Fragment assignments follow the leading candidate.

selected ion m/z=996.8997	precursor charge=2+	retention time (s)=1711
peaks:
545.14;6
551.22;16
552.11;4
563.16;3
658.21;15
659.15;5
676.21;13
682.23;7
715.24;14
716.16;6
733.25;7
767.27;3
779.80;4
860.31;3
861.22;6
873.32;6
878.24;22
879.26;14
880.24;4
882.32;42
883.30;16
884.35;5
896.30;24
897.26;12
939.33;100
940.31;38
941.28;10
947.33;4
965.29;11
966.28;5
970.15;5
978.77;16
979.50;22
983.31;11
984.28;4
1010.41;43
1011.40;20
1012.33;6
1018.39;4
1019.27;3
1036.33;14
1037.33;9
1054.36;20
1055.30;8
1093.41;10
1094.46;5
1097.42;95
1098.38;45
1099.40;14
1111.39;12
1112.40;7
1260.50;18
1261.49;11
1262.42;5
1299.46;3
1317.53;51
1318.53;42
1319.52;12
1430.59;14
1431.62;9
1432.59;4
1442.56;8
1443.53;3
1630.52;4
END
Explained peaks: 551.22 is y5, 682.23 is y6, 882.32 is y8, 939.33 is y9, 1010.41 is y10, 1097.42 is y11, 1260.50 is y12, 1317.53 is y13, 1430.59 is y14, 779.80 is y15++, 563.16 is b5, 676.21 is b6, 733.25 is b7, 896.30 is b8, 983.31 is b9, 1054.36 is b10, 1111.39 is b11, 1442.56 is b14, 1630.52 is b16, 767.27 is y7-H2O, 1299.46 is y13-H2O, 545.14 is b5-H2O, 658.21 is b6-H2O, 715.24 is b7-H2O, 878.24 is b8-H2O, 965.29 is b9-H2O, 1036.33 is b10-H2O, 1093.41 is b11-H2O, 552.11 is y5 iso1, 883.30 is y8 iso1, 897.26 is b8 iso1, 940.31 is y9 iso1, 984.28 is b9 iso1, 1011.40 is y10 iso1, 1055.30 is b10 iso1, 1098.38 is y11 iso1, 1112.40 is b11 iso1, 1261.49 is y12 iso1, 1318.53 is y13 iso1, 1431.62 is y14 iso1, 1443.53 is b14 iso1
Call: EDSCQLGYSAGPCMGMTSR
Confidence: near certain
Mods: none; Mass error: +0.1 ppm; Explained intensity: 82%; Source protein: Protein AMBP (AMBP, P02760); Position in protein: 228-246; Taxon: Homo sapiens; Observed mass: 1991.785 Da

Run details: The sample was obtained from Homo sapiens. Digestion: trypsin. MS instrument: LTQ Orbitrap Velos. Fragment masses are of low resolution, good to about 0.5 m/z.